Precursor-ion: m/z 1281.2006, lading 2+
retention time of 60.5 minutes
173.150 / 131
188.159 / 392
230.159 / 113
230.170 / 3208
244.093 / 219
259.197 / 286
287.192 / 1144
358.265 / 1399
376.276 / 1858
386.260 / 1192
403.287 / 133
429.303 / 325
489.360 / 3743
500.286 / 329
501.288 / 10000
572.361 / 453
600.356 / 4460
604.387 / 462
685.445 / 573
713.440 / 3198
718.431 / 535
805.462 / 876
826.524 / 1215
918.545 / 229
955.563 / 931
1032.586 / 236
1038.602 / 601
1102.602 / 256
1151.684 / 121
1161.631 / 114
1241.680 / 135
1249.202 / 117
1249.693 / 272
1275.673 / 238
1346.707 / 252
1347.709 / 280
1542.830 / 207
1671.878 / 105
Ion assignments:
376.276: y1
489.360: y2
604.387: y3
718.431: y4
805.462: y5
918.545: y6
1032.586: y7
1161.631: y8
1275.673: y9
1346.707: y10
287.192: b1
386.260: b2
501.288: b3
600.356: b4
713.440: b5
826.524: b6
955.563: b7
1102.602: b8
1542.830: y12-CH4SO
1671.878: y13-CH4SO
1038.602: b8-CH4SO
1151.684: b9-CH4SO
259.197: a1
358.265: a2
572.361: a4
685.445: a5
1249.202: parent-CH4SO^2+
244.093: int NE
230.170: intact tag
1249.693: parent-CH4SO^2+ isotope
1347.709: y10 isotope
Ranked matches:
- [TMT6plex]-GVDVIIEM[Oxidation]LANENLSNDLK[TMT6plex], probability 99%
Mods: a TMT 6/10/11-plex tag on the N-terminus, oxidation on M8 and a TMT 6/10/11-plex tag on K19
Calculated mass: 2560.3824 Da
Explained intensity: 96%
Bond coverage: 18 of 18
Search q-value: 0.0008
Protein: Quinone oxidoreductase (Cryz, P47199)
Species: Mus musculus
Neutral mass: 2560.387 Da

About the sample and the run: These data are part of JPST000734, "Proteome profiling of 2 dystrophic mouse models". Sample source (organism): Mus musculus. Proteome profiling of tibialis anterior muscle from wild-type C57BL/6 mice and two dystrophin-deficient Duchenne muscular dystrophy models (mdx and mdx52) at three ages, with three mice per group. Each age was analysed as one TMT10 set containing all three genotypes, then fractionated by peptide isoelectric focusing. Conditions of this sample: strain: C57BL/6 background; material: tibialis anterior muscle; health: mixed: healthy and Duchenne muscular dystrophy models; multiplexed genotypes: wild type, mdx, mdx52 (3 mice each); fraction: IEF fraction 14. enzyme=trypsin. Measured on Q Exactive (HCD).